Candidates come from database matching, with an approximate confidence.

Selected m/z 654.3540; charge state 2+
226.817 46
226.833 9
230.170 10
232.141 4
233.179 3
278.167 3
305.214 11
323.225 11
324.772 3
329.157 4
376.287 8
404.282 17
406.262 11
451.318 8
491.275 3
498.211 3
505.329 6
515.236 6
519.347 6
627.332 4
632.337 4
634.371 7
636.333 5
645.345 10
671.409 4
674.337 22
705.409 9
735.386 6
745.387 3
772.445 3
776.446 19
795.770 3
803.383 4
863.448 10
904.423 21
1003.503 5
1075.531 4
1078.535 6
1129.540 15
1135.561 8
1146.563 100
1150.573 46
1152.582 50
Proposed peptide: [+304.2071]-VTEAAWNGR (99%)
Modifications: a TMTpro tag on the N-terminus | Error: -1.5 ppm | Intensity explained: 27% | Backbone bonds with an ion: 6 of 8 | Protein match: Fibronectin type-III domain-containing protein (Bd1117, Q6MNW3) | Position in protein: 62-70 | Neutral mass: 1306.693 Da | Order not fixed by the main ion series: W6-N7, G8-R9
Interpreted peaks: y2 (232.141); y6 (674.337); y7 (803.383); y8 (904.423); b1 (404.282); b2 (505.329); b3 (634.371); b4 (705.409); b5 (776.446); y3-NH3 (329.157); y4-NH3 (515.236); a1 (376.287); precursor-H2O^2+ (645.345); cleaved tag (305.214)

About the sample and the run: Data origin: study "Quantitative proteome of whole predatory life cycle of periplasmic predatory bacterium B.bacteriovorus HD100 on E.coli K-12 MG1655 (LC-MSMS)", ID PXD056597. Organism: Bdellovibrio bacteriovorus HD100. Sample conditions: strain: HD100 and K-12 MG1655; material: cell pellet; genotype: wild type; medium: Ca/HEPES buffer. Digestion: trypsin. The peptides were measured on Orbitrap Fusion Lumos.